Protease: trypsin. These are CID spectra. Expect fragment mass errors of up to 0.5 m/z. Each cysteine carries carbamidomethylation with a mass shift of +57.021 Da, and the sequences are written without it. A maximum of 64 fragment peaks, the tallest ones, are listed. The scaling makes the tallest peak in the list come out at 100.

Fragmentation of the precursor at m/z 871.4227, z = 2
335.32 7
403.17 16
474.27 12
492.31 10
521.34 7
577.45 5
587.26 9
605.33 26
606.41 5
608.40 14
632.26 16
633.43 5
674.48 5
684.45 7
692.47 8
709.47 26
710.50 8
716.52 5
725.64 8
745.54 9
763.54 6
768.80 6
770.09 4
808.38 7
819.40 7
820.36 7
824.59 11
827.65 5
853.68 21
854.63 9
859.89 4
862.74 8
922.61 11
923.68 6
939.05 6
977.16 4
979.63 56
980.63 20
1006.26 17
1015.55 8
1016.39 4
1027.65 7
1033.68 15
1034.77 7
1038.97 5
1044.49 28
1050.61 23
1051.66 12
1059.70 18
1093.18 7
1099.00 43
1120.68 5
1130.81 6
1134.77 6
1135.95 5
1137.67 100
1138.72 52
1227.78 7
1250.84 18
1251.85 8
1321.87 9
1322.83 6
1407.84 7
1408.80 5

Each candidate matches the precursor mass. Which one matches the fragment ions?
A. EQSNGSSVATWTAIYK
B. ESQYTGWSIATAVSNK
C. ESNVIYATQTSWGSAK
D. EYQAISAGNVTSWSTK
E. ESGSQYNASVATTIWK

Final answer: D, EYQAISAGNVTSWSTK.

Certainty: secure, 99%
Fragment ions:
1137.67 → y_11
979.63 → y_9
1138.72 → y_11 M+1
605.33 → b_5
709.47 → y_6
1050.61 → y_10
980.63 → y_9 M+1
1250.84 → y_12
403.17 → b_3-H2O
1033.68 → b_10
608.40 → y_5
474.27 → b_4-H2O
1051.66 → y_10 M+1
922.61 → y_8
492.31 → b_4
587.26 → b_5-H2O
1321.87 → y_13
745.54 → b_7-H2O
1015.55 → b_10-H2O
710.50 → y_6 M+1
725.64 → y_14^2+
1251.85 → y_12 M+1
820.36 → b_8
808.38 → y_7
1034.77 → b_10 M+1
521.34 → y_4
335.32 → y_3
1407.84 → b_13
1134.77 → b_11
923.68 → y_8 M+1
763.54 → b_7
1322.83 → y_13 M+1
1135.95 → b_11 M+1
716.52 → y_14-H2O^2+
606.41 → b_5 M+1
674.48 → b_6-H2O
1120.68 → y_11-NH3
1408.80 → b_13 M+1
577.45 → a_5
1016.39 → b_10-H2O M+1